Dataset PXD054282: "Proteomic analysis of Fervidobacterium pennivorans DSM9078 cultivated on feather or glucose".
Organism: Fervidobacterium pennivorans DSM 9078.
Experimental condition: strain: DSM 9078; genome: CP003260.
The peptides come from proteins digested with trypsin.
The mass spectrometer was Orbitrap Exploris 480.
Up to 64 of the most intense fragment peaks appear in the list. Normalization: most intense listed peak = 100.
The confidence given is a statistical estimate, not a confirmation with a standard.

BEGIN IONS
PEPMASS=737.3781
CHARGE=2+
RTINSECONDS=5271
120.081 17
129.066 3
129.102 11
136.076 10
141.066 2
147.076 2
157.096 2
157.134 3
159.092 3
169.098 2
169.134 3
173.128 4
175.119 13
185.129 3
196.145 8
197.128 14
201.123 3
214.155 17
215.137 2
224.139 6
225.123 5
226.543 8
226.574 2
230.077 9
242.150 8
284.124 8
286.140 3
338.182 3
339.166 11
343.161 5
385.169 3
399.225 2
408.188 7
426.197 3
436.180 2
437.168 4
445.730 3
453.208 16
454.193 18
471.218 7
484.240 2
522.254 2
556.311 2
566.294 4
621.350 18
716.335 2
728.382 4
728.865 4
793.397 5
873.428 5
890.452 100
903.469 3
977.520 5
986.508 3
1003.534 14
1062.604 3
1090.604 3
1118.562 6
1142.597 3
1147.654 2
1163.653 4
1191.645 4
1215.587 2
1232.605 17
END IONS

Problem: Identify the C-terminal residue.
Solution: That is arginine (R).

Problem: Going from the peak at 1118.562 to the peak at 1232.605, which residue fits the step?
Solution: The gap comes to 114.043. The residue that fits is asparagine (N), residue mass 114.043.

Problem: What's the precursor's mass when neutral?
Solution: Mass (neutral) 1472.742 Da, computed as (m/z − 1.00728) × 2.

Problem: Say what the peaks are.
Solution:
175.12: y1
621.35: y4
793.40: y6
890.45: y7
445.73: y7(2+)
1003.53: y8
1118.56: y9
1232.61: y10
242.15: b2
471.22: b4
873.43: y7-NH3
986.51: y8-NH3
1215.59: y10-NH3
224.14: b2-H2O
225.12: b2-NH3
338.18: b3-H2O
339.17: b3-NH3
453.21: b4-H2O
454.19: b4-NH3
566.29: b5-H2O
214.16: a2
728.87: precursor-NH3(2+)
230.08: internal ND
343.16: internal LND
716.34: internal PGDFWI
120.08: Imm-F
159.09: Imm-W

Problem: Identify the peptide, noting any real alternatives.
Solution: QLNDIPGDFWIR (prob. 0.99)